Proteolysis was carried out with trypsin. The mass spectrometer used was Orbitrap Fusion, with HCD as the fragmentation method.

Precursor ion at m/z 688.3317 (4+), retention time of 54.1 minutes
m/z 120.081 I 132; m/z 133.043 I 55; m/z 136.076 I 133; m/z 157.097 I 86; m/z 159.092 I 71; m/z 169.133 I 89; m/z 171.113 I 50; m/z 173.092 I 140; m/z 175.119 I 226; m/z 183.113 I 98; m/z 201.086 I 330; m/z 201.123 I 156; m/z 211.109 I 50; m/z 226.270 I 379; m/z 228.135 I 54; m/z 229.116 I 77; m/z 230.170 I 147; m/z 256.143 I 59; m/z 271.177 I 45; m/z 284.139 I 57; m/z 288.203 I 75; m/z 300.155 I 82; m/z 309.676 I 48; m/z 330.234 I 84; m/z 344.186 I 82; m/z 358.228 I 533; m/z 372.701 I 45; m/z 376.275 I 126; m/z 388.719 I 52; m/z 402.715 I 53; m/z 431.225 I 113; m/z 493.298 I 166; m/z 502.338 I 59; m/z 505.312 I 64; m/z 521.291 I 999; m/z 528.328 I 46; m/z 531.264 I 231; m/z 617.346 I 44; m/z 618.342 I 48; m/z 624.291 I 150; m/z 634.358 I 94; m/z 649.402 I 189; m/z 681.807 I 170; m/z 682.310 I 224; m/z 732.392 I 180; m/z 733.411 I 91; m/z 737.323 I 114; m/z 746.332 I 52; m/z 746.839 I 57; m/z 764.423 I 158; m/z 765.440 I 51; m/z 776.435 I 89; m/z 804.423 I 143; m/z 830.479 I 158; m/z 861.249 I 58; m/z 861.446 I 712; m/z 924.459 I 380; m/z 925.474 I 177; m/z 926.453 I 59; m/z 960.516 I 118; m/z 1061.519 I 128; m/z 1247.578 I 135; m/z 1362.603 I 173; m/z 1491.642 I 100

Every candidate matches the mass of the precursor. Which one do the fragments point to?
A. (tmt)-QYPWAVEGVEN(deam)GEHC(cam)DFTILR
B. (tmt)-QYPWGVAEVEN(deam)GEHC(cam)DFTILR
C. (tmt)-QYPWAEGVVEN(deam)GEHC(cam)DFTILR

Option B. Matched ions (b and y): 18 for A, 20 for B and 18 for C.

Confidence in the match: 0.99
Interpreted peaks:
b2 521.29
b5 861.45
b1 358.23
y7 924.46
int. AE 201.09
y8++ 531.26
y1 175.12
y11++ isotope 682.31
y5 649.40
y11 1362.60
y11++ 681.81
a2 493.30
y6 764.42
int. EV-CO 201.12
y10++ 624.29
whole tag 230.17
b4 804.42
int. AE-CO 173.09
y10 1247.58
immonium Y 136.08
immonium F 120.08
y8 1061.52
b6 960.52
y12-H2O++ 737.32
y12 1491.64
int. GV 157.10
a1 330.23
int. VAE 300.16
int. EV 229.12
y2 288.20
immonium W 159.09
int. PW-CO 256.14
y4 502.34
int. PW 284.14
y12++ isotope 746.84
immonium C(cam) 133.04
int. GVA 228.14
y12++ 746.33
int. VA 171.11
int. EV-H2O 211.11
b3 618.34
y2-NH3 271.18